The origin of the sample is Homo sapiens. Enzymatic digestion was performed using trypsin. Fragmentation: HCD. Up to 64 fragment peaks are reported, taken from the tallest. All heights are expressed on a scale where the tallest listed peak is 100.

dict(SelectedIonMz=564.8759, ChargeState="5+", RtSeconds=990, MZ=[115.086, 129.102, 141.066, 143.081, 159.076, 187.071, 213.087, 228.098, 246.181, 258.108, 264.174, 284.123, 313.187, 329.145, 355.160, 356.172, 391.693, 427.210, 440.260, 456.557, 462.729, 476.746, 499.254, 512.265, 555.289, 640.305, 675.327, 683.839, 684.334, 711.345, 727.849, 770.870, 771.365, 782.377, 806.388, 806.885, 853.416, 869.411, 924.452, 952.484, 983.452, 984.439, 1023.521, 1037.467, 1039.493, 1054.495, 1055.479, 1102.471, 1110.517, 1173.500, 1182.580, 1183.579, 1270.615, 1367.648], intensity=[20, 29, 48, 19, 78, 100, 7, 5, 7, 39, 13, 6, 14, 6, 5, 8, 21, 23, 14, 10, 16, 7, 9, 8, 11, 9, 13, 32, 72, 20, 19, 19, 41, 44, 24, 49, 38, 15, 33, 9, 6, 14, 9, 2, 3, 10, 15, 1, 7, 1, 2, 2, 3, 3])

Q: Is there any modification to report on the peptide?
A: The answer is yes: deamidation on N25.

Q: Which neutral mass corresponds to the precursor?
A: Neutral mass: 2819.343 Da; formula: (m/z − 1.00728) × 5.

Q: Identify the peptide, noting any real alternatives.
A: GEAAAERPGEAAVASSPSKANGQEN[+0.9840]GHVK 98%

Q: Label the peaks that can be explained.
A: 115.086 int AA-CO, 129.102 y1-H2O, 143.081 int AA, 159.076 a2, 187.071 b2, 246.181 y2, 258.108 b3, 284.123 int PGE, 313.187 int PSK, 329.145 b4, 355.160 int PGEA, 391.693 b8 2+, 440.260 y4, 555.289 y5, 675.327 b15-H2O 2+, 683.839 y13 2+, 684.334 y6, 727.849 b16 2+, 770.870 y15 2+, 782.377 b8, 806.388 y16 2+, 869.411 y8, 983.452 y9, 1037.467 y10-NH3, 1054.495 y10, 1110.517 b12, 1182.580 y11, 1183.579 y11 13C, 1367.648 b15

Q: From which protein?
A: Myristoylated alanine-rich C-kinase substrate (MARCKS, P29966), residues 12 to 40.

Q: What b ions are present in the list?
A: b2, b3, b4, b8, b12, b15 and b16.

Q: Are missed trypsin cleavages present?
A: n = 1; after K19.